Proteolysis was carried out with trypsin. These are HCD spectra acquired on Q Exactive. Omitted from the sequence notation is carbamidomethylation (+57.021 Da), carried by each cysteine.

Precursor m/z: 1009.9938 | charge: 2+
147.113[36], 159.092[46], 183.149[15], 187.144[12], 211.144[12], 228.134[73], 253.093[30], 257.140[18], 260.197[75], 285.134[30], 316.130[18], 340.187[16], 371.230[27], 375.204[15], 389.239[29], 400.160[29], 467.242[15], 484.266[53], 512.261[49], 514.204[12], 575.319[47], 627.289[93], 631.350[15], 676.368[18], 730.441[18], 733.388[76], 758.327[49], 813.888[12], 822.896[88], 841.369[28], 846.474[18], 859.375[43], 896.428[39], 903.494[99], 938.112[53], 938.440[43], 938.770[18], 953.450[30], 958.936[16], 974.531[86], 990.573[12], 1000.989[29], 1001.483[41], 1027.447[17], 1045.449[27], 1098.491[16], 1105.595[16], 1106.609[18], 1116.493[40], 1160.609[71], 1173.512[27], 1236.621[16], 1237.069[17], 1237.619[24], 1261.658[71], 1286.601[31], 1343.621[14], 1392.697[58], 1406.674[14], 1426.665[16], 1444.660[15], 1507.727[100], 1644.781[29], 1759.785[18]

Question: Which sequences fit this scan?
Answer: INFHDMTWAGLGTWELK
Probability correct: 0.99

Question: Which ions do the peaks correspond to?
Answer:
| m/z | ion |
|---|---|
| 147.11 | y_1 |
| 159.09 | immonium W |
| 228.13 | b_2 |
| 253.09 | internal HD |
| 257.14 | internal FH-CO |
| 260.20 | y_2 |
| 285.13 | internal FH |
| 316.13 | internal WE |
| 371.23 | y_3-H2O |
| 375.20 | b_3 |
| 389.24 | y_3 |
| 400.16 | internal FHD |
| 484.27 | a_4 |
| 512.26 | b_4 |
| 514.20 | internal NFHD |
| 575.32 | y_4 |
| 627.29 | b_5 |
| 676.37 | y_5 |
| 733.39 | y_6 |
| 758.33 | b_6 |
| 813.89 | y_14-H2O++ |
| 822.90 | y_14++ |
| 841.37 | b_7-H2O |
| 846.47 | y_7 |
| 859.38 | b_7 |
| 896.43 | y_15++ |
| 903.49 | y_8 |
| 953.45 | y_16++ |
| 974.53 | y_9 |
| 1000.99 | precursor-H2O++ |
| 1001.48 | precursor-NH3++ |
| 1027.45 | b_8-H2O |
| 1045.45 | b_8 |
| 1098.49 | b_9-H2O |
| 1116.49 | b_9 |
| 1160.61 | y_10 |
| 1173.51 | b_10 |
| 1261.66 | y_11 |
| 1286.60 | b_11 |
| 1343.62 | b_12 |
| 1392.70 | y_12 |
| 1426.67 | b_13-H2O |
| 1444.66 | b_13 |
| 1507.73 | y_13 |
| 1644.78 | y_14 |
| 1759.79 | b_15 |

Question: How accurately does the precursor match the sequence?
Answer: The m/z should be 1009.9933 in theory, so the error is +0.5 ppm.

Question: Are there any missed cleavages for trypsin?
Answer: None.